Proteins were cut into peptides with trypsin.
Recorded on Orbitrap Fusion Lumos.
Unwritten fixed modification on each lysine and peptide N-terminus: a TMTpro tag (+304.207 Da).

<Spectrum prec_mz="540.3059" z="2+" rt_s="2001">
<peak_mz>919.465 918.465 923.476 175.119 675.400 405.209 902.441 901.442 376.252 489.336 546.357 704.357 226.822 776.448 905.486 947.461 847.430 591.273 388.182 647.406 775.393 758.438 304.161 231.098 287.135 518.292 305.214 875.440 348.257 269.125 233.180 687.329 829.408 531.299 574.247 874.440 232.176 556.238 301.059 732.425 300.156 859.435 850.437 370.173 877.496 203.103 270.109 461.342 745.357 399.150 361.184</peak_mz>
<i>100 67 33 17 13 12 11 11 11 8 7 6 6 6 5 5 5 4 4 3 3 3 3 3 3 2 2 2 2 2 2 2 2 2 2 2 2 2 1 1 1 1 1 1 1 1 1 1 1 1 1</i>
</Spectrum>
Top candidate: AIGETER
How sure: secure, 99%
Runners-up: nothing close
Chemical formula: C39[13C]7H79N11[15N]2O16 | Calculated monoisotopic mass: 1078.5943 Da | Bond coverage: 6 of 6 | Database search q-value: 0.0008 | Neutral mass: 1078.597 Da | Order not fixed by the main ion series: none
Peak labels: 175.119 = y1 | 287.135 = y2-NH3 | 300.156 = IGE internal | 304.161 = y2 | 305.214 = intact tag | 348.257 = a1 | 376.252 = b1 | 388.182 = y3-NH3 | 405.209 = y3 | 461.342 = a2 | 489.336 = b2 | 531.299 = p-H2O++ | 546.357 = b3 | 574.247 = y5-NH3 | 591.273 = y5 | 647.406 = a4 | 675.400 = b4 | 687.329 = y6-NH3 | 704.357 = y6 | 758.438 = b5-H2O | 776.448 = b5 | 877.496 = a6 | 905.486 = b6